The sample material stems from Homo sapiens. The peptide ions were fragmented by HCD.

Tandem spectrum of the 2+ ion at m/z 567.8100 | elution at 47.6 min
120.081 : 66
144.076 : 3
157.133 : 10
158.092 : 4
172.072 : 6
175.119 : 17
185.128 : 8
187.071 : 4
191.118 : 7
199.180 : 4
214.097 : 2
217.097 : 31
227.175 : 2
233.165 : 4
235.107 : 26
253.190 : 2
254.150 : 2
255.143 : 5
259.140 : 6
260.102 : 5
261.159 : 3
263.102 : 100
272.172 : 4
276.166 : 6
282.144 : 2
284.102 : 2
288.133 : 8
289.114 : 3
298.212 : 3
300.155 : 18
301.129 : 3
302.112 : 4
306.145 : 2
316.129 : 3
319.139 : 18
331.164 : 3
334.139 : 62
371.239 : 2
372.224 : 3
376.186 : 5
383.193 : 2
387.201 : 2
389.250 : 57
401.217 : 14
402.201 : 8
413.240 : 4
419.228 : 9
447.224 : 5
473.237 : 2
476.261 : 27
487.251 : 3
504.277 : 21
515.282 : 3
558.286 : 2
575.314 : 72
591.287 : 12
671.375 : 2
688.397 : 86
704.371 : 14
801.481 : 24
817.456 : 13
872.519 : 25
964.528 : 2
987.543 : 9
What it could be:
* FDALLADLTR - secure, 99%
Modifications: none
Theoretical neutral mass: 1133.6081 Da
Mass error: -2.3 ppm
Matched intensity: 75%
Cleavages seen: 9 of 9
Source protein: Neuronal migration protein doublecortin (DCX, O43602)
Position in protein: 80-89
Precursor neutral mass: 1133.605 Da
Residues whose order the peaks leave open: none
Identified fragments: imm. F (120.081); int AL-CO (157.133); y1-NH3 (158.092); y1 (175.119); int AL (185.128); int DA (187.071); int LL-CO (199.180); int LL (227.175); a2 (235.107); y2-NH3 (259.140); b2 (263.102); y2 (276.166); int ALL (298.212); int DAL (300.155); a3 (306.145); b3-H2O (316.129); b3 (334.139); y3-H2O (371.239); y3-NH3 (372.224); y3 (389.250); int DALL (413.240); a4 (419.228); b4 (447.224); y4-NH3 (487.251); y4 (504.277); y5-NH3 (558.286); y5 (575.314); y6-NH3 (671.375); y6 (688.397); y7 (801.481); y8 (872.519); y9 (987.543)